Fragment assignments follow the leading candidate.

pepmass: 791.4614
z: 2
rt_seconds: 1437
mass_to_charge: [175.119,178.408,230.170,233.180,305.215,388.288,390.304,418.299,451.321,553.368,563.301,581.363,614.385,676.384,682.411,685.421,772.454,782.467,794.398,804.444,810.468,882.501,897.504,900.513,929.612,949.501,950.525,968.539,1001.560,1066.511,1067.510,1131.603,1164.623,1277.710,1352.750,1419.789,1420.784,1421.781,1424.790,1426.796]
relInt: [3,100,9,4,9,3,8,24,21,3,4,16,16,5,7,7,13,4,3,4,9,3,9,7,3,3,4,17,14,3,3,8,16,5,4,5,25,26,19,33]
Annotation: 451.321 y1, 614.385 y2, 685.421 y3, 772.454 y4, 900.513 y5, 1001.560 y6, 1164.623 y7, 418.299 b1, 581.363 b2, 682.411 b3, 810.468 b4, 897.504 b5, 968.539 b6, 1131.603 b7, 882.501 y5-18, 950.525 b6-18, 390.304 a1, 553.368 a2, 305.215 cleaved tag
Best hit: [TMTpro]-LYTQSAYK[TMTpro]
Posterior probability: 99%
Competing matches: none in contention
Mods: a TMTpro tag on the N-terminus and a TMTpro tag on K8 | Elemental formula: C61[13C]14H118N12[15N]4O20 | Theoretical neutral mass: 1580.9059 Da | Precursor mass error: +1.5 ppm | Cleavages seen: 7 of 7 | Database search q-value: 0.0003 | Protein match: Pre-mRNA-splicing factor ATP-dependent RNA helicase PRP16 (DHX38, Q92620) | Protein positions: 868-875 | Protein's organism: Homo sapiens | Precursor neutral mass: 1580.908 Da | Order not fixed by the main ion series: none

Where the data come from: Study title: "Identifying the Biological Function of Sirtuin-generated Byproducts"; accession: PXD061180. The sample originates from Homo sapiens. Conditions of this sample: strain: HCT116; material: cell lysate; extract: soluble fraction after 48-58 °C heat gradient; multiplexed treatments: water control, O-acetyl-ADP-ribose, ADP-ribose, nicotinamide, NAD, AMP (1 mM each). Digestion: trypsin. The measurements used Orbitrap Fusion Lumos as the mass spectrometer and HCD for fragmentation.